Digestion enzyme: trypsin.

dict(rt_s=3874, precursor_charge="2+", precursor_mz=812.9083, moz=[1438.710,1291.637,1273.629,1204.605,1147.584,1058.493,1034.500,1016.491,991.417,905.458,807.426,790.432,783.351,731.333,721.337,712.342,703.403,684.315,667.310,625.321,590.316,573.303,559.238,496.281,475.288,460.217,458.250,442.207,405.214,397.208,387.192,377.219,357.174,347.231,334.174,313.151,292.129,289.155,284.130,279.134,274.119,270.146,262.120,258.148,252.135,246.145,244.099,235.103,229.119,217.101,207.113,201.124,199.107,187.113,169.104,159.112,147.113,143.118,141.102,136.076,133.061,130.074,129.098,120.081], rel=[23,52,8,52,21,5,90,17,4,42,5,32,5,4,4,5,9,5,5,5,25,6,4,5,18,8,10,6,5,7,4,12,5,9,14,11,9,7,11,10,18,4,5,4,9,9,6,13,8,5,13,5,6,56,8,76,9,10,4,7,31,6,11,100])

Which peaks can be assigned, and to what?
147.113 (y1 +K) | 347.231 (y3 +LS) | 475.288 (y4 +Q) | 590.316 (y5 +D) | 703.403 (y6 +I) | 790.432 (y7 +S) | 905.458 (y8 +D) | 1034.500 (y9 +E) | 1147.584 (y10 +I) | 1204.605 (y11 +G) | 1291.637 (y12 +S) | 1438.710 (y13 +F) | 334.174 (b3 +SVF) | 1016.491 (y9-18) | 1273.629 (y12-18) | 460.217 (b5-18) | 573.303 (b6-18) | 159.112 (a2) | 201.124 (internal SI) | 229.119 (internal ID) | 258.148 (internal SGI) | 274.119 (internal FSG-18) | 292.129 (internal FSG) | 357.174 (internal IDQ) | 405.214 (internal FSGI) | 120.081 (imm(F))

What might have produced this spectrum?
SVFSGIEDSIDQLSK
Est. probability: 99%

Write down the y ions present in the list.
y1, y3, y4, y5, y6, y7, y8, y9, y10, y11, y12 and y13.